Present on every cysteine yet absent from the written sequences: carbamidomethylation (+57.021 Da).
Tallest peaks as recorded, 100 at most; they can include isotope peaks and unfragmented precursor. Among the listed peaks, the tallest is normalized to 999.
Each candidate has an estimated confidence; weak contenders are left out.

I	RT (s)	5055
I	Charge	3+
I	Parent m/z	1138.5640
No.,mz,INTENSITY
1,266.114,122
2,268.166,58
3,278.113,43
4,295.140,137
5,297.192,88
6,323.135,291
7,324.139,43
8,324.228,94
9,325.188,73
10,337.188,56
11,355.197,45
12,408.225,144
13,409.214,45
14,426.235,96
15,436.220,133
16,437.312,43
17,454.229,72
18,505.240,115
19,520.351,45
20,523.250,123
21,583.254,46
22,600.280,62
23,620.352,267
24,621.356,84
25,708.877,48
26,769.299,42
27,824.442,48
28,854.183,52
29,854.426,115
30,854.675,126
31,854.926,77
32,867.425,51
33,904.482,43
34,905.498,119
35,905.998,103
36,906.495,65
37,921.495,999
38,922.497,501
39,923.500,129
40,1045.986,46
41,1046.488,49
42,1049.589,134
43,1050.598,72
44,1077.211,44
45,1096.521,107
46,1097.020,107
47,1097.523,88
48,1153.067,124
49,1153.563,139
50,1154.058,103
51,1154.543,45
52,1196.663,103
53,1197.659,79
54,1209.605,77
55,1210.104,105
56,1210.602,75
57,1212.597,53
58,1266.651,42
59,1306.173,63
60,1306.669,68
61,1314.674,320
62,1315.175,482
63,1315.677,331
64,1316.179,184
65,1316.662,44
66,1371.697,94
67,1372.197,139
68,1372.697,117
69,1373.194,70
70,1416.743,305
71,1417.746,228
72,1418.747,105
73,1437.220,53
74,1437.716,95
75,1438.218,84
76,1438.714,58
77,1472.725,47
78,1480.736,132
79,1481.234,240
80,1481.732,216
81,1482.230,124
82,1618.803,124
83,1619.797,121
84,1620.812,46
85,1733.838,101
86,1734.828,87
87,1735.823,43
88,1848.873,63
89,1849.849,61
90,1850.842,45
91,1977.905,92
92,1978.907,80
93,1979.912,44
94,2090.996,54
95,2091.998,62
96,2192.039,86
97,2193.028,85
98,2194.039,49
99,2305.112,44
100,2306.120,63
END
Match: EGPGLSMNPLLLTLEDDSDGYFKPGFPYKGR (very strong, 99%)
Calculated monoisotopic mass: 3412.6649 Da
Precursor mass error: +1.5 ppm
Share of listed intensity explained: 83%
Bond coverage: 18 of 30
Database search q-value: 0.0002
Observed mass: 3412.670 Da
Order not fixed by the main ion series: E1-L5, P9-L10, S18-D19, G20-Y21, G25-F26, P27-R31
Assignments: 266.114 (b3-H2O), 268.166 (int(PGL)), 323.135 (b4-H2O), 324.139 (b4-H2O M+1), 324.228 (int(PLL)), 325.188 (int(NPL)), 355.197 (int(PGLS)), 426.235 (a5), 436.220 (b5-H2O), 437.312 (int(PLLL)), 454.229 (b5), 523.250 (b6-H2O), 600.280 (int(PGLSMN)), 620.352 (y5), 621.356 (y5 M+1), 708.877 (y12++), 824.442 (y7), 867.425 (y15++), 904.482 (y8-NH3), 921.495 (y8), 922.497 (y8 M+1), 923.500 (y8 M+2), 1045.986 (y18++), 1046.488 (y18++ M+1), 1049.589 (y9), 1050.598 (y9 M+1), 1096.521 (y19++), 1097.020 (y19++ M+1), 1097.523 (y19++ M+2), 1153.067 (y20++), 1153.563 (y20++ M+1), 1154.058 (y20++ M+2), 1196.663 (y10), 1197.659 (y10 M+1), 1209.605 (y21++), 1210.104 (y21++ M+1), 1210.602 (y21++ M+2), 1314.674 (y23++), 1315.175 (y23++ M+1), 1315.677 (y23++ M+2), 1316.179 (y23++ M+3), 1371.697 (y24++), 1372.197 (y24++ M+1), 1372.697 (y24++ M+2), 1373.194 (y24++ M+3), 1416.743 (y12), 1417.746 (y12 M+1), 1418.747 (y12 M+2), 1437.220 (y25++), 1437.716 (y25++ M+1), 1438.218 (y25++ M+2), 1438.714 (y25++ M+3), 1480.736 (y26++), 1481.234 (y26++ M+1), 1481.732 (y26++ M+2), 1482.230 (y26++ M+3), 1618.803 (y14), 1619.797 (y14 M+1), 1620.812 (y14 M+2), 1733.838 (y15), 1734.828 (y15 M+1), 1735.823 (y15 M+2), 1848.873 (y16), 1977.905 (y17), 1978.907 (y17 M+1), 1979.912 (y17 M+2), 2090.996 (y18), 2091.998 (y18 M+1), 2192.039 (y19), 2193.028 (y19 M+1), 2194.039 (y19 M+2), 2305.112 (y20), 2306.120 (y20 M+1)

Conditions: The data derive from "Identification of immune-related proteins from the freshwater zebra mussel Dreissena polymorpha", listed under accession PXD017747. Sample origin: Dreissena polymorpha. Digest: trypsin. Acquired on Q Exactive HF.